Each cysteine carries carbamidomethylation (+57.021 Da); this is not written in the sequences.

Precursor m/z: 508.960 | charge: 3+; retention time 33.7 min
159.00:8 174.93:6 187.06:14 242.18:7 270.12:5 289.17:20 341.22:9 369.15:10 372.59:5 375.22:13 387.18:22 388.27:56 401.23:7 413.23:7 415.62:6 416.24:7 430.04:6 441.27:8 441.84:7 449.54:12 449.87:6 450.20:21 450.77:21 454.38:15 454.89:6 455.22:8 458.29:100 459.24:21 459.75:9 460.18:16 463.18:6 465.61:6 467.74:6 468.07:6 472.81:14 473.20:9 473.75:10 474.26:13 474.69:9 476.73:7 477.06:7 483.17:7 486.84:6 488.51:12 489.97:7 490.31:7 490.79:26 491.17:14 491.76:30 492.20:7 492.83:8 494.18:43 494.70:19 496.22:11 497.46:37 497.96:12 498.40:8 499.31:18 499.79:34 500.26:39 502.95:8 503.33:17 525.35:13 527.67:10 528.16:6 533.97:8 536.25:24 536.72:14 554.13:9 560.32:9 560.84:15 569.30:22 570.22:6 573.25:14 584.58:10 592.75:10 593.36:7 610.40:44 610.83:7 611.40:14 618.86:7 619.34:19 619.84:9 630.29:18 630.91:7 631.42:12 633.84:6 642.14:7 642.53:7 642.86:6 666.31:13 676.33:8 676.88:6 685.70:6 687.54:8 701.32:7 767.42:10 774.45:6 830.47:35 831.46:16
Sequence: IKVIGVGGGGNNAVNR 99%
Formula: C64H113N23O20; Backbone bonds with an ion: 10 of 15; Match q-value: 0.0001; Taxon: Arabidopsis thaliana; Precursor neutral mass: 1523.858 Da
Peak assignments: 289.17 y2 | 388.27 y3 | 573.25 y5 | 687.54 y6 | 401.23 y8^2+ | 458.29 y10^2+ | 536.25 y12^2+ | 592.75 y13^2+ | 642.53 y14^2+ | 242.18 b2 | 341.22 b3 | 454.38 b4 | 610.40 b6 | 476.73 b11^2+ | 533.97 b12^2+ | 569.30 b13^2+ | 618.86 b14^2+ | 441.27 y4-H2O

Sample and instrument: The sample originates from Arabidopsis thaliana. The proteins had been digested by trypsin. Data were collected with CID fragmentation on Orbitrap Fusion. Fragment tolerance: 0.5 m/z.